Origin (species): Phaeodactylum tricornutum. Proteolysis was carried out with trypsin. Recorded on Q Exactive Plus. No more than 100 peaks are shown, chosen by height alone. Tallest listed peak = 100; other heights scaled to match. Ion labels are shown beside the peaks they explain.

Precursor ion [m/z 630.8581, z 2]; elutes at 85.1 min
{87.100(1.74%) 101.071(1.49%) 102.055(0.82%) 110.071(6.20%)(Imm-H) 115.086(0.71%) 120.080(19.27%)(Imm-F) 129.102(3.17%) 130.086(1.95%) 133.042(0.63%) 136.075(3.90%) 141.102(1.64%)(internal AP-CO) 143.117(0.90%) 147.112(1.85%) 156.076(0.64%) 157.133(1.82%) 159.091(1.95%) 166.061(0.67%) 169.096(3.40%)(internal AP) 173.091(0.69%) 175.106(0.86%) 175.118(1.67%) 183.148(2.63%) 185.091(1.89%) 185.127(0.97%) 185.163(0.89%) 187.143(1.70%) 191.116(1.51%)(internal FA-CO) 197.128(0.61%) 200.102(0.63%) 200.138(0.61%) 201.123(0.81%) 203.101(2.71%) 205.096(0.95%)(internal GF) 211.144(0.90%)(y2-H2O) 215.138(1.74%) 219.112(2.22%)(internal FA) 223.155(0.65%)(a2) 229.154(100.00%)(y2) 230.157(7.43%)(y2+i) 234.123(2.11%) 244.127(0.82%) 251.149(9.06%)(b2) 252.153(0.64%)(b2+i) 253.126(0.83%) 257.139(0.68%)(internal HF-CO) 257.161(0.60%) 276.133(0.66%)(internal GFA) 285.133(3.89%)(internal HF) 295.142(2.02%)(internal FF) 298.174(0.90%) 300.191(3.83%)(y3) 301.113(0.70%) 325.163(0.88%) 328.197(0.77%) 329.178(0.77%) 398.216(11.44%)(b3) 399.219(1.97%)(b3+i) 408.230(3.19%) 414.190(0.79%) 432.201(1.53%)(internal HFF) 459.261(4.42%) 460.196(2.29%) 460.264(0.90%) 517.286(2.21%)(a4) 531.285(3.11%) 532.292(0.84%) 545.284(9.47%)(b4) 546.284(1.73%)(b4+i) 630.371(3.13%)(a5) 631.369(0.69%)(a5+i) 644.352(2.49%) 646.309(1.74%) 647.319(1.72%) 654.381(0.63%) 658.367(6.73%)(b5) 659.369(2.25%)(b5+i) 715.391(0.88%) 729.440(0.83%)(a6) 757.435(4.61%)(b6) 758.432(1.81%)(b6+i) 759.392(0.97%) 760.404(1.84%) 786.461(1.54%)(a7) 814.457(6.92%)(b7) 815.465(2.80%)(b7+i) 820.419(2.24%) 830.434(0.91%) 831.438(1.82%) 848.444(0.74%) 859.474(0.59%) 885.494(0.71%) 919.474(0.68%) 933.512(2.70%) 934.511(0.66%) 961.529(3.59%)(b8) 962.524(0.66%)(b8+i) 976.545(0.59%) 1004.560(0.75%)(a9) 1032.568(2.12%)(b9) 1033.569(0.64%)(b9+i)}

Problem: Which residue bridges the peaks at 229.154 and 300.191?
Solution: The spacing comes out at 71.037. That corresponds to alanine (A), residue mass 71.037.

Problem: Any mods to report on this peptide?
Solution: The answer is no.

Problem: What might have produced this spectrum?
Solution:
- LHFFLVGFAPL: 99%

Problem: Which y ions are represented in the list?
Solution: y2 and y3.

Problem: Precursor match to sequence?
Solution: Referenced to the computed m/z of 630.8606, the error is -4.0 ppm.